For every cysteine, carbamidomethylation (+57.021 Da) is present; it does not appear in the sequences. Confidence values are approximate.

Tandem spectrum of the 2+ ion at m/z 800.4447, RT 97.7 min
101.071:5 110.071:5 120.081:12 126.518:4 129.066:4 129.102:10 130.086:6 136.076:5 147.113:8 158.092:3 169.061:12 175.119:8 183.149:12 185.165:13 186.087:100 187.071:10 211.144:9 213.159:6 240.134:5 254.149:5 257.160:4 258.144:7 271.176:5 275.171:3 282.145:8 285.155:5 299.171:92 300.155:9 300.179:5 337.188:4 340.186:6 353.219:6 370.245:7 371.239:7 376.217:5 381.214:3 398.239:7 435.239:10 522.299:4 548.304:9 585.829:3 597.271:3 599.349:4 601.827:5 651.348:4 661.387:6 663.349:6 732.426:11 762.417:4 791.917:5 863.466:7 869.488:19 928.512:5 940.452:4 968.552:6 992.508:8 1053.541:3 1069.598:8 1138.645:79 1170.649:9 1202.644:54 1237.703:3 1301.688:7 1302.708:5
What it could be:
* GQLVPLETVLDM(+15.99)LR, 99%
Modified residues: oxidation on M12; Elemental formula: C70H122N18O22S; Error: +2.9 ppm; Share of listed intensity explained: 68%; Bonds covered: 9 of 13; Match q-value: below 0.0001; Observed mass: 1598.875 Da
What each peak is:
immonium Q: 101.071
a2: 158.092
b2-NH3: 169.061
y1: 175.119
int PL-CO: 183.149
int LV-CO: 185.165
b2: 186.087
int PL: 211.144
int LV: 213.159
a3: 271.176
b3-NH3: 282.145
b3: 299.171
int PLE: 340.186
a4: 370.245
y3-CH4SO: 371.239
b4-NH3: 381.214
b4: 398.239
y3: 435.239
y5-CH4SO: 599.349
y10^2+: 601.827
y5: 663.349
y6: 762.417
y7: 863.466
y8-CH4SO: 928.512
y8: 992.508
y10-CH4SO: 1138.645
y10: 1202.644

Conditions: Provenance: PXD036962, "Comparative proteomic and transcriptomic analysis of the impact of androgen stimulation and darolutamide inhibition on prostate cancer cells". The sample is from Homo sapiens. Sample details: strain: VCaP; material: prostate cancer cell line. Peptides were generated by digestion with trypsin. Run on Q Exactive Plus, fragmented with HCD.